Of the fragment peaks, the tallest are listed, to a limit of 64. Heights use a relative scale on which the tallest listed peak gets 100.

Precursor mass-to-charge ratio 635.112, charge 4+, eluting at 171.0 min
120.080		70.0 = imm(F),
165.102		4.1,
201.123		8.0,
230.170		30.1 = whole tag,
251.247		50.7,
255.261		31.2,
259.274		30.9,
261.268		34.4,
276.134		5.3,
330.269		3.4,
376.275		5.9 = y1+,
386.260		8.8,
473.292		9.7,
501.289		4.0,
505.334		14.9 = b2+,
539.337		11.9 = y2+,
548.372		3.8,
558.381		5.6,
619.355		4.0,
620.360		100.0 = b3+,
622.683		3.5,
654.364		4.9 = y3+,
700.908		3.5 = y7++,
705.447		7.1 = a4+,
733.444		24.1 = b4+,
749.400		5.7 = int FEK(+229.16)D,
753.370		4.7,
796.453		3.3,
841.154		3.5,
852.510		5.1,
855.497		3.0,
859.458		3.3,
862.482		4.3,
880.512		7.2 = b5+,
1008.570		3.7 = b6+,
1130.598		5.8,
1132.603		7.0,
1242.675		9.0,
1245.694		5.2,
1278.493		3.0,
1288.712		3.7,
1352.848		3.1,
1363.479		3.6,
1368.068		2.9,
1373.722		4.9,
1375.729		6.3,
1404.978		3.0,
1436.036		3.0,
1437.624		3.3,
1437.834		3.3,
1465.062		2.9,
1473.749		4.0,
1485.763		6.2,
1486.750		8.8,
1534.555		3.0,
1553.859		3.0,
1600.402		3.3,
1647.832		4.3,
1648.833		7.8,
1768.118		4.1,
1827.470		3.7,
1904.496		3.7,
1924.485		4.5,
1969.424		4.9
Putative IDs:
1. FK(+229.16)DIFQEIFEK(+229.16)DYK(+229.16): 99%
Monoisotopic mass: 2536.4186 Da
Share of listed intensity explained: 44%
Bonds covered: 9 of 13
Measured neutral mass: 2536.419 Da
Order not fixed by the main ion series: F1-K2, I8-K11

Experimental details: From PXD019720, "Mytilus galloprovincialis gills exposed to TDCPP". This sample is of Mytilus galloprovincialis origin. The sample: run type: fraction series; material: gills; mixed conditions: control, solvent control (acetone) and TDCPP 10 µg/L at 7 and 28 days; extract: high pH reversed-phase peptide fraction; fraction: fraction 6. The digest was prepared with trypsin. Source instrument: LTQ Orbitrap Elite.